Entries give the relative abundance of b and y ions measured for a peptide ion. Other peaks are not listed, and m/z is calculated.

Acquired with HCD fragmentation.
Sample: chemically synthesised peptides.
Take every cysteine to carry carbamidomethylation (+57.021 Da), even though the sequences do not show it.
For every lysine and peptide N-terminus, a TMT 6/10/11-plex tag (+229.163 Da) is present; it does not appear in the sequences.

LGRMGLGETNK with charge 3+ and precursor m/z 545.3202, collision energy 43
278.6920/32 (b3^2)
343.2543/39 (b1)
344.2123/3 (b4^2)
372.7230/10 (b5^2)
376.2757/100 (y1)
400.2757/18 (b2)
429.2651/4 (b6^2)
457.7758/8 (b7^2)
490.3187/70 (y2)
522.2971/31 (b8^2)
556.3768/4 (b3)
572.8209/5 (b9^2)
591.3663/62 (y3)
629.8424/11 (b10^2)
646.3531/10 (y10^2)
720.4089/13 (y4)
744.4388/4 (b5)
777.4304/45 (y5)
890.5145/4 (y6)
914.5443/5 (b7)
947.5359/11 (y7)
1043.5869/6 (b8)
1078.5764/8 (y8)
1258.6775/8 (b10)

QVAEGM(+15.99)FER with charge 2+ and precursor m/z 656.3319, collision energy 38
175.1190/100 (y1)
304.1616/10 (y2)
358.2288/88 (b1)
451.2299/13 (y3)
457.2972/47 (b2)
528.3343/36 (b3)
655.2868/8 (y5)
657.3769/50 (b4)
714.3984/45 (b5)
784.3294/1 (y6)
855.3665/6 (y7)
861.4338/13 (b6)
954.4349/4 (y8)
1137.5448/4 (b8)

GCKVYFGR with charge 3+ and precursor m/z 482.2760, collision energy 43
175.1190/100 (y1)
232.1404/19 (y2)
287.1917/12 (b1)
379.2088/18 (y3)
402.7437/65 (b3^2)
447.2223/10 (b2)
452.2780/62 (b4^2)
533.8096/31 (b5^2)
542.2722/22 (y4)
607.3438/6 (b6^2)
635.8546/7 (b7^2)
641.3406/15 (y5)

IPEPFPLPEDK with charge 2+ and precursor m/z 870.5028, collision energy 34
343.2543/79 (b1)
376.2757/55 (y1)
415.7447/1 (y5^2)
440.3070/4 (b2)
464.2711/3 (y6^2)
491.3027/14 (y2)
537.8053/1 (y7^2)
569.3496/19 (b3)
586.3317/3 (y8^2)
620.3453/4 (y3)
666.4024/1 (b4)
699.3793/4 (y10^2)
717.3980/100 (y4)
813.4708/7 (b5)
830.4821/7 (y5)
910.5236/2 (b6)
927.5349/54 (y6)
1074.6033/6 (y7)
1171.6560/21 (y8)
1300.6986/1 (y9)
1364.7300/2 (b10)
1397.7513/19 (y10)

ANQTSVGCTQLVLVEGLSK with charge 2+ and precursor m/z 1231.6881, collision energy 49
301.2073/100 (b1)
376.2757/36 (y1)
415.2502/97 (b2)
463.3078/34 (y2)
543.3088/85 (b3)
576.3918/7 (y3)
633.4133/14 (y4)
644.3565/61 (b4)
731.3885/78 (b5)
762.4559/7 (y5)
830.4570/29 (b6)
861.5243/5 (y6)
887.4784/35 (b7)
1047.5090/10 (b8)
1148.5568/7 (b9)
1276.6154/8 (b10)

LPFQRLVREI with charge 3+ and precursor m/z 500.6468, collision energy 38
132.1019/7 (y1)
343.2543/100 (b1)
417.2456/7 (y3)
436.2712/22 (b5^2)
440.3070/5 (b2)
457.2825/10 (y7^2)
492.8132/10 (b6^2)
516.3140/22 (y4)
542.3475/17 (b7^2)
579.3431/37 (y9^2)
587.3754/29 (b3)
629.3981/24 (y5)
715.4340/5 (b4)

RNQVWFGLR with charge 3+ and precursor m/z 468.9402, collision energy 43
175.1190/100 (y1)
193.6393/20 (b1^2)
250.6608/27 (b2^2)
288.2030/6 (y2)
314.6901/44 (b3^2)
345.2245/38 (y3)
364.2242/26 (b4^2)
386.2713/8 (b1)
457.2639/44 (b5^2)
492.2929/76 (y4)
500.3142/54 (b2)
530.7981/18 (b6^2)
559.3088/28 (b7^2)
615.8509/4 (b8^2)
628.3728/11 (b3)
678.3722/58 (y5)
727.4412/12 (b4)
777.4406/12 (y6)
905.4992/4 (y7)
913.5206/6 (b5)
1019.5421/4 (y8)
1117.6105/2 (b7)